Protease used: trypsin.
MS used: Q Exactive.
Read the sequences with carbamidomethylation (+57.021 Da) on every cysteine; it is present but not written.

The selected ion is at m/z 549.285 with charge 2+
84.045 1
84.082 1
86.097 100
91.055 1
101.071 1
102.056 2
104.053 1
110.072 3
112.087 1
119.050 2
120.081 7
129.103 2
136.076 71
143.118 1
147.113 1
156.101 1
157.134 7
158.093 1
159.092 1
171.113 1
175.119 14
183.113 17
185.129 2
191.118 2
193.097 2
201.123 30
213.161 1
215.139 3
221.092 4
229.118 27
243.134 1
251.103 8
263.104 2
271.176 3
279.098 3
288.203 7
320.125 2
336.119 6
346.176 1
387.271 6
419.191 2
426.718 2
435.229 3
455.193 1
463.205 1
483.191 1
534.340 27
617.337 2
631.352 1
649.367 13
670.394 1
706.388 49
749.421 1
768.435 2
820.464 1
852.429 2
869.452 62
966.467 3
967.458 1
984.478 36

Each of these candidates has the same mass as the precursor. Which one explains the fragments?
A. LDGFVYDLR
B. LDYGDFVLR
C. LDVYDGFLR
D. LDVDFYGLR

(B)

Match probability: 99%
Fragment ions: L/I immonium = 86.097, Y immonium = 136.076, y7 = 869.452, y6 = 706.388, y8 = 984.478, a2 = 201.123, b2 = 229.118, y4 = 534.340, y1 = 175.119, y5 = 649.367, internal-DY-CO = 251.103, F immonium = 120.081, y2 = 288.203, y3 = 387.271, internal-DYG = 336.119, internal-YG = 221.092, y7 2+ = 435.229, y2-NH3 = 271.176, y8-H2O = 966.467, internal-DY = 279.098, y7-NH3 = 852.429, internal-YG-CO = 193.097, internal-DF = 263.104, internal-GDFV = 419.191, y7-NH3 2+ = 426.718, internal-GDF = 320.125, y8-NH3 = 967.458, y1-NH3 = 158.093, internal-YGDF = 483.191, y5-H2O = 631.352, R-NH3 immonium = 112.087, internal-VL = 213.161